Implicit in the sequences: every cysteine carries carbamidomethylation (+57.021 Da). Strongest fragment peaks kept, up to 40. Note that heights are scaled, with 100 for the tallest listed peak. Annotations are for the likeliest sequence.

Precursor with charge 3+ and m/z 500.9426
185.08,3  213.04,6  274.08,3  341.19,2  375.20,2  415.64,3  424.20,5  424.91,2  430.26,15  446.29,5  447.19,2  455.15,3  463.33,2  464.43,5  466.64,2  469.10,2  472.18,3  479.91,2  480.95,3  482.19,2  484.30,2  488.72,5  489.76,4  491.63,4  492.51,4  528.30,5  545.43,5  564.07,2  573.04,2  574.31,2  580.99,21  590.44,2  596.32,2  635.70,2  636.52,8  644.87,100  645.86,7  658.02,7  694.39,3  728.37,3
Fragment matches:
mz,ion
185.08,a2
213.04,b2
341.19,b3
375.20,y3
430.26,y11+++
446.29,y4
464.43,b8++
480.95,y8++
528.30,b9++
545.43,y9++
574.31,y5
580.99,y10++
644.87,y11++
694.39,y12++
Peptide call: LVQAERETQASLR, almost certain
Modifications: none; Molecular formula: C62H109N21O22; Explained intensity: 67%; Backbone bonds with an ion: 8 of 12; Precursor neutral mass: 1499.806 Da; Order taken from the database: R6-T8, S11-R13

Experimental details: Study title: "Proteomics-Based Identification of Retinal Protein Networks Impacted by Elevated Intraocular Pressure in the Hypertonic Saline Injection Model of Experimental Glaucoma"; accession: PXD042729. Source organism: Rattus norvegicus. Sample conditions: strain: Brown Norway; material: retina. The digest was prepared with trypsin. The instrument in this experiment was LTQ Orbitrap Velos. Fragments were measured at unit resolution, so match them within 0.5 m/z.